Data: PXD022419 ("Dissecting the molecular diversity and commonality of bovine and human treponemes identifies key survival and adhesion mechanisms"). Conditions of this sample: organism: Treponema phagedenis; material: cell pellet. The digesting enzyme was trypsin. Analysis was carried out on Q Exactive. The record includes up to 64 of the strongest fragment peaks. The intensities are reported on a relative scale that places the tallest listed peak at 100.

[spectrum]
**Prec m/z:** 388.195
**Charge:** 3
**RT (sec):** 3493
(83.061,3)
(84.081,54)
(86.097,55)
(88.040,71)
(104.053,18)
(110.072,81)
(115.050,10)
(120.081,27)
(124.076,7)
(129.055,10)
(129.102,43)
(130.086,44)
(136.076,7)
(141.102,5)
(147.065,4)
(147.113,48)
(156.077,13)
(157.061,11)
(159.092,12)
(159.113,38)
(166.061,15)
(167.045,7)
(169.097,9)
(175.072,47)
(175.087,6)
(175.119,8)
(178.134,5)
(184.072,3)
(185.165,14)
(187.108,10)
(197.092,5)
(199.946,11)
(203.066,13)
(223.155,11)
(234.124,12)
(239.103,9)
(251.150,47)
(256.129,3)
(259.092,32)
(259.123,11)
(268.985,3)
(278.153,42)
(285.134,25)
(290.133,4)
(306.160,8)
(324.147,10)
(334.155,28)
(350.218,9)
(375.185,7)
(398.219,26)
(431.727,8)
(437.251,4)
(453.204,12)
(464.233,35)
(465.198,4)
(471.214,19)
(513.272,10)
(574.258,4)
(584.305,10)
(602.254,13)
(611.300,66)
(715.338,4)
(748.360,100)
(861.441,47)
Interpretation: DSVLHFWMK
How sure: very strong
Alternative assignments: n/a
Mods: none
Chemical formula: C55H79N13O13S
Intensity explained: 79%
Bonds covered: 7 of 8
Order not fixed by the main ion series: D1-S2
Identified fragments:
- 84.08: K-NH3 immonium
- 86.10: L/I immonium
- 88.04: a1
- 104.05: M immonium
- 110.07: H immonium
- 120.08: F immonium
- 129.10: y1-H2O
- 130.09: y1-NH3
- 147.11: y1
- 159.09: W immonium
- 159.11: int. SV-CO
- 169.10: int. SV-H2O
- 175.07: a2
- 187.11: int. SV
- 203.07: b2
- 223.16: int. LH-CO
- 251.15: int. LH
- 278.15: y2
- 285.13: int. HF
- 306.16: int. FW-CO
- 334.16: int. FW
- 350.22: int. VLH
- 398.22: int. LHF
- 437.25: int. SVLH
- 464.23: y3
- 465.20: int. FWM
- 471.21: int. HFW
- 602.25: int. HFWM
- 611.30: y4
- 748.36: y5
- 861.44: y6